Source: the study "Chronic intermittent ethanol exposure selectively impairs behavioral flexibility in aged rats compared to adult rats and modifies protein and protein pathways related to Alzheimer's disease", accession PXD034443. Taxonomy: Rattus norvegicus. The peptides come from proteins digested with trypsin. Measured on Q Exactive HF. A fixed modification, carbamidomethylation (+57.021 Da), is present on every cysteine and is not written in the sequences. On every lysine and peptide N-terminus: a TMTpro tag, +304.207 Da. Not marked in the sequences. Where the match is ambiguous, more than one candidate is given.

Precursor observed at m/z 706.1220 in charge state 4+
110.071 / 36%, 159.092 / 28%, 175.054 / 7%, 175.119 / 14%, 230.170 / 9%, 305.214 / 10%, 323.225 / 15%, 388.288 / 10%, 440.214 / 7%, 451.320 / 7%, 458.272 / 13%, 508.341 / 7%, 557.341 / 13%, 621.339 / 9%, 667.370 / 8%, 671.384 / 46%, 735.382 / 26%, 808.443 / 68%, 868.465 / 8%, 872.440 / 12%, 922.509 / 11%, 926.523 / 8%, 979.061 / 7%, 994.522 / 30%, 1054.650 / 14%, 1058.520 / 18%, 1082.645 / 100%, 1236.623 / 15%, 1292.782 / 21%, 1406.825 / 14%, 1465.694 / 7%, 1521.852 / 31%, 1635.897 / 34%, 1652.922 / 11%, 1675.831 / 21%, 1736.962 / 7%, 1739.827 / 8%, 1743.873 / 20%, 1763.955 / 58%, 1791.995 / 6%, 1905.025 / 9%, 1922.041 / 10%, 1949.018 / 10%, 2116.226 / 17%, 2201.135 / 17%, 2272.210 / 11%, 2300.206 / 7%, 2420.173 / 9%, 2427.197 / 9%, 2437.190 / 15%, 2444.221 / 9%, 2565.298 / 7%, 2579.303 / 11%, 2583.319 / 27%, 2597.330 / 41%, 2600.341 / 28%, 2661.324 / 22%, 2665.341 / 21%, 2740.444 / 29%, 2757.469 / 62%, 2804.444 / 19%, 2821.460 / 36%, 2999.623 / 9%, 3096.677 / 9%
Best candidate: GSSNKPLNDNQWHNVM[+15.9949]ISR
Assignment confidence: 99%
PTMs: oxidation on M16 | Formula: C108[13C]14H195N33[15N]4O37S | Monoisotopic mass: 2820.4586 Da | Share of listed intensity explained: 59% | Bonds covered: 11 of 18 | Stretches of unproven order: G1-K5, P6-L7, M16-S18
Peak identities: 175.119 = y1, 621.339 = y5, 735.382 = y6, 872.440 = y7, 1058.520 = y8, 1739.827 = y14, 1082.645 = b5, 1292.782 = b7, 1406.825 = b8, 1521.852 = b9, 1635.897 = b10, 1763.955 = b11, 2201.135 = b14, 2300.206 = b15, 458.272 = y4-CH4SO, 557.341 = y5-CH4SO, 671.384 = y6-CH4SO, 808.443 = y7-CH4SO, 994.522 = y8-CH4SO, 1236.623 = y10-CH4SO, 1465.694 = y12-CH4SO, 1675.831 = y14-CH4SO, 1054.650 = a5, 2272.210 = a15, 2821.460 = precursor, 440.214 = internal PLND, 110.071 = immonium H, 159.092 = immonium W, 305.214 = cleaved tag